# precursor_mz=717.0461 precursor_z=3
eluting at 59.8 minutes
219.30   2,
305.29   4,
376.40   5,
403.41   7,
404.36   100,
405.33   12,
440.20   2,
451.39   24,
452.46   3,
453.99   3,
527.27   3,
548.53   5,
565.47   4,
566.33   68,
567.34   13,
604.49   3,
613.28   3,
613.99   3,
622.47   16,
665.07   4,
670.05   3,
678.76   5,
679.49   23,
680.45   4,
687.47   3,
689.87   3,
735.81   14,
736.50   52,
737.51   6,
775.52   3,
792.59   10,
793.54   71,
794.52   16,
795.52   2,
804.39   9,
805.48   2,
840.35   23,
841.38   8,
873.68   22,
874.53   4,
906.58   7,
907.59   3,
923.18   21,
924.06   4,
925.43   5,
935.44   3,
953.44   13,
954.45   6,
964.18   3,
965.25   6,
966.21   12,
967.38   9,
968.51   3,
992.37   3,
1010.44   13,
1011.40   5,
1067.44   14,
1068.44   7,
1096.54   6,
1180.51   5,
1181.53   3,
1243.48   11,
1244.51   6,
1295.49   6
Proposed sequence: [iTRAQ8plex]-VPDSTYEM[Oxidation]IGGLDK[iTRAQ8plex] (confident, 99%)
Modified residues: an iTRAQ 8-plex tag on the N-terminus, oxidation on M8 and an iTRAQ 8-plex tag on K14 | Chemical formula: C80[13C]14H153N21[15N]2O31S | Monoisotopic mass: 2148.1234 Da | Precursor mass error: -3.2 ppm | Measured neutral mass: 2148.116 Da | Stretches of unproven order: P2-T5, Y6-E7
Fragment ions: 376.40 a1 | 404.36 b1 | 405.33 b1 isotope | 451.39 y1 | 452.46 y1 isotope | 453.99 y6^2 | 527.27 y7^2 | 566.33 y2 | 567.34 y2 isotope | 613.28 b8-H2O^2 | 622.47 b8^2 | 679.49 y3 | 680.45 y3 isotope | 735.81 b11^2 | 736.50 y4 | 737.51 y4 isotope | 775.52 y5-H2O | 792.59 b12^2 | 793.54 y5 | 794.52 y5 isotope | 804.39 b5 | 805.48 b5 isotope | 873.68 y13^2 | 906.58 y6 | 907.59 y6 isotope | 1096.54 b7 | 1243.48 b8 | 1244.51 b8 isotope

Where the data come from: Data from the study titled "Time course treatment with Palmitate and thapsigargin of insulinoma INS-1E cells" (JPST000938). Sample species: Rattus rattus. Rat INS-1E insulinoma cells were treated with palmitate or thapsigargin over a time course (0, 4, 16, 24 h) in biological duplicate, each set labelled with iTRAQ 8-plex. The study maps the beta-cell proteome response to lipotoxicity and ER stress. Sample conditions: material: INS-1E insulinoma cells; strain: INS-1E. Enzyme: trypsin. MS instrument: LTQ Orbitrap Velos | fragmentation: CID. Fragment m/z values are accurate only to about 0.5.